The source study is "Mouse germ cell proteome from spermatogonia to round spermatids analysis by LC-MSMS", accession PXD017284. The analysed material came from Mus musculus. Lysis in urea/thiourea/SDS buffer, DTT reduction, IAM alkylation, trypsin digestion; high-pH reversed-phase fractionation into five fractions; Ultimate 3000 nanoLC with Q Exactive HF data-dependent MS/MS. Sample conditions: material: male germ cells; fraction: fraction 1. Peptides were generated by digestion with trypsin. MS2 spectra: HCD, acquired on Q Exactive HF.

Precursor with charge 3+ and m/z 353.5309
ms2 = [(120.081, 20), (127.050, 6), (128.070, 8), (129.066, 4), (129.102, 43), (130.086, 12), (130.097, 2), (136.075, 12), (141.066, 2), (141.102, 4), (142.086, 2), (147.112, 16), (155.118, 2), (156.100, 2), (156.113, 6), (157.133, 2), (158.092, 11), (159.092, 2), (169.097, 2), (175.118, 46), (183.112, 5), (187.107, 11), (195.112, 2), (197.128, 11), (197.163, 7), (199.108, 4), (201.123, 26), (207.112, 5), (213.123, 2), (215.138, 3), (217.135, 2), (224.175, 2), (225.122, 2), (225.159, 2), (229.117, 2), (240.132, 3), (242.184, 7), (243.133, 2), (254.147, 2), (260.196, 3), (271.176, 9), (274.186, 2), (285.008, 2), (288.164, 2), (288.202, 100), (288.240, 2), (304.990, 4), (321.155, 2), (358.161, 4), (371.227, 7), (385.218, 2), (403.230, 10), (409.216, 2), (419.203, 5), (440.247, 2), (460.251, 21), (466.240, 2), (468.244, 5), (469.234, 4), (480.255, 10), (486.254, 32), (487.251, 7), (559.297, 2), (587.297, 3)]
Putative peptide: KLEDLGDLR, confident
Modifications: none
Molecular formula: C45H79N13O16
Matched intensity: 54%
Species: Mus musculus
Neutral mass: 1057.571 Da
Peak annotations:
* 288.202 = y2
* 175.118 = y1
* 486.254 = b4
* 201.123 = int. DL-CO
* 460.251 = y4
* 158.092 = y1-NH3
* 403.230 = y3
* 271.176 = y2-NH3
* 242.184 = b2
* 371.227 = b3
* 468.244 = b4-H2O
* 469.234 = b4-NH3
* 358.161 = int. LED
* 215.138 = int. LE-CO
* 225.159 = b2-NH3
* 385.218 = y3-H2O
* 224.175 = b2-H2O
* 243.133 = int. LE
* 229.117 = int. DL
* 225.122 = int. LE-H2O